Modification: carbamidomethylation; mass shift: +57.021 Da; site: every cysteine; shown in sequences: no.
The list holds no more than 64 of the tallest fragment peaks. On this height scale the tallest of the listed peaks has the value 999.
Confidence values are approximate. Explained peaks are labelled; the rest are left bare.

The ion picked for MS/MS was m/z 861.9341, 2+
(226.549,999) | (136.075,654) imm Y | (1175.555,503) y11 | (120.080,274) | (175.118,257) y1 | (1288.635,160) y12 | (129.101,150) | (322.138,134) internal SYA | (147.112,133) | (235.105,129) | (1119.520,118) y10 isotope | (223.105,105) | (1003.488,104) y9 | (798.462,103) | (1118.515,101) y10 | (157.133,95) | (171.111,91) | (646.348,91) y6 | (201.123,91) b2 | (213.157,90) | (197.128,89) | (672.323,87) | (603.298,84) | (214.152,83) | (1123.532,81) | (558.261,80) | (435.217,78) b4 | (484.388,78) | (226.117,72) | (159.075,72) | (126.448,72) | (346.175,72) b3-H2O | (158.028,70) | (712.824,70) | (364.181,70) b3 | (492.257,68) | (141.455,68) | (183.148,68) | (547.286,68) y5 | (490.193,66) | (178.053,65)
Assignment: LSYALGDEDLVEGVSR
Estimated probability: 99%
Also possible: -
PTMs: none
Formula: C74H119N19O28
Mass error: +3.7 ppm
Matched intensity: 42%
Bonds covered: 9 of 15
Precursor neutral mass: 1721.854 Da

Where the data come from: The sample: material: tomb wall material. The proteins had been digested by trypsin. Measured on Orbitrap Exploris 480.